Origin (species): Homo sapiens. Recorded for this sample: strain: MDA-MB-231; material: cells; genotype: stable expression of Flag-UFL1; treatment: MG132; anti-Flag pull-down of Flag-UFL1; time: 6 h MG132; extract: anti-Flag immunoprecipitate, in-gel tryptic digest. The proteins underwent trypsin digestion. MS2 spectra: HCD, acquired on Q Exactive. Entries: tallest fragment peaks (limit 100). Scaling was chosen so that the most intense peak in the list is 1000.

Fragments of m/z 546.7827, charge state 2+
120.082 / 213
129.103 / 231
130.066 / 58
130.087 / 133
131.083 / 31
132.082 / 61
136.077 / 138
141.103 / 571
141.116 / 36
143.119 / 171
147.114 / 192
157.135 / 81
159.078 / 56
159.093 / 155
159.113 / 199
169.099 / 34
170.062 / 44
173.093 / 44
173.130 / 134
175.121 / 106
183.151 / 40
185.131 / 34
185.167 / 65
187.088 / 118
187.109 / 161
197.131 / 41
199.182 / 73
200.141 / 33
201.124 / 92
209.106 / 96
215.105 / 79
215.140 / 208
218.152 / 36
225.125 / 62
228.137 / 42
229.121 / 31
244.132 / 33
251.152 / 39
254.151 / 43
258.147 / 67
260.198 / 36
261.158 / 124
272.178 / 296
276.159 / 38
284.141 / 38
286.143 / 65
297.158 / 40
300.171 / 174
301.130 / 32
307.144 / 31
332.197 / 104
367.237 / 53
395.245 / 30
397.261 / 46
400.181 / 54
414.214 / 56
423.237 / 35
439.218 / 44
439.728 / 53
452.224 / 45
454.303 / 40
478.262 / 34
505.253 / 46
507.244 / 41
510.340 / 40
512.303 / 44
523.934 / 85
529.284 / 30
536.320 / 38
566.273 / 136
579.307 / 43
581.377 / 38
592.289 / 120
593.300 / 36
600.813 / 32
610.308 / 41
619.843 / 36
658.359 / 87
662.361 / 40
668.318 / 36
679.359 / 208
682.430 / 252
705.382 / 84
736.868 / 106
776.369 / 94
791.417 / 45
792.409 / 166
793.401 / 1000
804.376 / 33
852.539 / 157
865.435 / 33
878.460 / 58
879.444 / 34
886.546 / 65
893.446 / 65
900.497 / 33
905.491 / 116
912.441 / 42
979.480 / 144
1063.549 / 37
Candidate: LWNLNNYR
Confidence in the match: good, 90%
Formula: C50H73N15O13 | Calculated monoisotopic mass: 1091.5512 Da | From protein: Pre-mRNA-processing-splicing factor 8 (PRPF8, Q6P2Q9) | Residues: 1464-1471 | Taxon: Homo sapiens | Precursor neutral mass: 1091.551 Da | Order not shown by the fragments: N6-Y7
Ions assigned:
| m/z | ion |
|---|---|
| 136.077 | imm Y |
| 159.093 | imm W |
| 175.121 | y1 |
| 272.178 | a2 |
| 300.171 | b2 |
| 414.214 | b3 |
| 452.224 | y3 |
| 566.273 | y4 |
| 679.359 | y5 |
| 776.369 | y6-NH3 |
| 793.401 | y6 |
| 979.480 | y7 |